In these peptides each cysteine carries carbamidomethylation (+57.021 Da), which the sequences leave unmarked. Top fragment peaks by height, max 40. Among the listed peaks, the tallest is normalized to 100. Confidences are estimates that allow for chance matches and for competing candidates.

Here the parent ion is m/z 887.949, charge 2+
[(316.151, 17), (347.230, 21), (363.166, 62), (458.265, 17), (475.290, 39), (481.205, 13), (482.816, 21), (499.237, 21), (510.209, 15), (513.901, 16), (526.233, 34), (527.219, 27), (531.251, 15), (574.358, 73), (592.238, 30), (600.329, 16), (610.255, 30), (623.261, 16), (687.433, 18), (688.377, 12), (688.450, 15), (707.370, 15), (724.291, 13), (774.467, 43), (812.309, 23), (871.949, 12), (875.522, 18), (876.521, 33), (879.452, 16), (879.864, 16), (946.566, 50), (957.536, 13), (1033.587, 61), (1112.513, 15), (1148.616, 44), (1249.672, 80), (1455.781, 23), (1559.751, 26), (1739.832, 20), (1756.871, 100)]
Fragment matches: y3 +LSK (347.230); y4 +Q (475.290); y5 +V (574.358); y6 +I (687.433); y7 +S (774.467); y8 +T (875.522); y9 +A (946.566); y10 +S (1033.587); y11 +D (1148.616); y12 +T (1249.672); b3 +QSF (363.166); b4 +Y (526.233); y4-NH3 (458.265); b5-NH3 (610.255); b6-H2O (724.291); b7-NH3 (812.309); int(FYTD) (527.219)
Best candidate: QSFYTDSATSIVQLSK
Confidence in the match: very strong
Not ruled out: none in contention
PTMs: none
Intensity explained: 57%
Protein: Uncharacterized protein C1840.08c (SPCC1840.08c, O74481)
Protein positions: 133-148
Taxon: Schizosaccharomyces pombe
Observed mass: 1773.883 Da

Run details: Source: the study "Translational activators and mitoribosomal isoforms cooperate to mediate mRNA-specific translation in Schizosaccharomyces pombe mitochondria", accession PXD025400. The biological material was derived from Schizosaccharomyces pombe 927. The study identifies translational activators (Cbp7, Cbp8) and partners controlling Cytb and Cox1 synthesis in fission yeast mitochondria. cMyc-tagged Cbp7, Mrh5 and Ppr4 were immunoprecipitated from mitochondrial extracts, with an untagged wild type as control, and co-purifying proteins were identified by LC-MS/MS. Experimental condition: material: mitochondria; extract: anti-cMyc immunoprecipitate. The sample was digested using trypsin. MS/MS acquired on timsTOF Pro.